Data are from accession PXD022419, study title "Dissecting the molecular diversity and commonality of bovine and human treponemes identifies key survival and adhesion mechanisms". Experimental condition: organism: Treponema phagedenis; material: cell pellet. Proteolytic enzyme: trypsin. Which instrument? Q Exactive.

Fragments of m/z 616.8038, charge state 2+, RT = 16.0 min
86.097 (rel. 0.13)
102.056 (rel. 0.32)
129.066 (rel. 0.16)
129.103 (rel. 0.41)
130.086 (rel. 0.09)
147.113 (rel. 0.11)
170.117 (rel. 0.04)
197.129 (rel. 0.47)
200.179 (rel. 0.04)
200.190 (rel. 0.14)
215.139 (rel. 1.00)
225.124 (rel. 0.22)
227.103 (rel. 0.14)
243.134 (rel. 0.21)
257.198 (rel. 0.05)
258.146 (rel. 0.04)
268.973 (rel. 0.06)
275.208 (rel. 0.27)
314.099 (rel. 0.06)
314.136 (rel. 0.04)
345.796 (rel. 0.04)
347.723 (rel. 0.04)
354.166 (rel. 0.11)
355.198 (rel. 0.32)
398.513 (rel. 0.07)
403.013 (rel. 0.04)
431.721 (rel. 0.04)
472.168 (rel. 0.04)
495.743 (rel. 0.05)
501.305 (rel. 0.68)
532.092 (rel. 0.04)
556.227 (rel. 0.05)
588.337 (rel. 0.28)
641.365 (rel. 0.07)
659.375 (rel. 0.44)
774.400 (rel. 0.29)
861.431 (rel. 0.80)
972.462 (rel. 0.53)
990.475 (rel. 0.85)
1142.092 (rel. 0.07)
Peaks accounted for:
m/z 147.113: y(1)
m/z 275.208: y(2)
m/z 501.305: y(4)
m/z 588.337: y(5)
m/z 659.375: y(6)
m/z 774.400: y(7)
m/z 861.431: y(8)
m/z 990.475: y(9)
m/z 495.743: y(9) 2+
m/z 243.134: b(2)
m/z 129.103: y(1)-H2O
m/z 130.086: y(1)-NH3
m/z 257.198: y(2)-H2O
m/z 641.365: y(6)-H2O
m/z 972.462: y(9)-H2O
m/z 225.124: b(2)-H2O
m/z 354.166: b(3)-H2O
m/z 556.227: b(5)-H2O
m/z 102.056: a(1)
m/z 215.139: a(2)
m/z 227.103: internal PE
m/z 258.146: internal EK
m/z 314.136: internal SPE
m/z 355.198: internal PEK
m/z 86.097: imm L/I
Likeliest peptide: EIESDASPEKK
P(correct): 99%
Mods: none
Intensity explained: 85%
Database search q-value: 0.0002
Protein match: Nuclease SbcCD subunit D (sbcD, A0AAE6M5Y0)
Measured neutral mass: 1231.593 Da
Order not fixed by the main ion series: E1-I2, P8-E9